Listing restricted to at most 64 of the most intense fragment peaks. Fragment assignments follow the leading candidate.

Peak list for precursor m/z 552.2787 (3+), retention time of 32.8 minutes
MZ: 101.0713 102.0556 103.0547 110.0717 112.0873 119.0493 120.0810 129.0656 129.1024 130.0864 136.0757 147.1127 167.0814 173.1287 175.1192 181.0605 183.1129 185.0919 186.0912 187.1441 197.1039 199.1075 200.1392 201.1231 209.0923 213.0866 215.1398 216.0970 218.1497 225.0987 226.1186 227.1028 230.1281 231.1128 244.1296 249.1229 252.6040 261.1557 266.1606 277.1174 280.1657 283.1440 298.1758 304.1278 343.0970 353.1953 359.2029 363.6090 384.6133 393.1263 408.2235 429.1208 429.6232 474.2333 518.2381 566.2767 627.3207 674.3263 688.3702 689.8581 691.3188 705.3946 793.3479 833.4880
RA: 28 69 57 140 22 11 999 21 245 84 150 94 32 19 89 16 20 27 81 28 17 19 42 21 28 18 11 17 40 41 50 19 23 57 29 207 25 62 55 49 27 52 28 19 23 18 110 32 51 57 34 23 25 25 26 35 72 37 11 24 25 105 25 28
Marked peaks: y1 +K (147.1127); y2 +N (261.1557); y3 +F (408.2235); y6 +PSL (705.3946); y7 +K (833.4880); y12++ (689.8581); b2 +FE (277.1174); y1-H2O (129.1024); y1-NH3 (130.0864); y2-NH3 (244.1296); y6-NH3 (688.3702); a2 (249.1229); internal PS-H2O (167.0814); internal SL-CO (173.1287); internal SL-H2O (183.1129); internal PS (185.0919); internal SH-CO (197.1039); internal SL (201.1231); internal SH (225.0987); internal HK (266.1606); internal PSL-H2O (280.1657); internal PSL (298.1758); internal SHK (353.1953); imm(E) (102.0556); imm(H) (110.0717); imm(F) (120.0810)
Top hit: FESSFSHKPSLFNK (prob. 90%)
Theoretical neutral mass: 1653.8151 Da
Mass error: -0.5 ppm
Intensity explained: 63%
Backbone bonds with an ion: 6 of 13
Source protein: Ubiquitin-like modifier-activating enzyme 6 (UBA6, A0AVT1)
Position in protein: 645-658
Species: Homo sapiens
Measured neutral mass: 1653.814 Da

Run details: Sample organism: Homo sapiens. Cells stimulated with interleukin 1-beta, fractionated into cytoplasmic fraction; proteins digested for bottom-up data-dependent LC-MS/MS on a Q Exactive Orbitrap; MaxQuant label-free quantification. Digestion: trypsin. The data were collected using HCD fragmentation.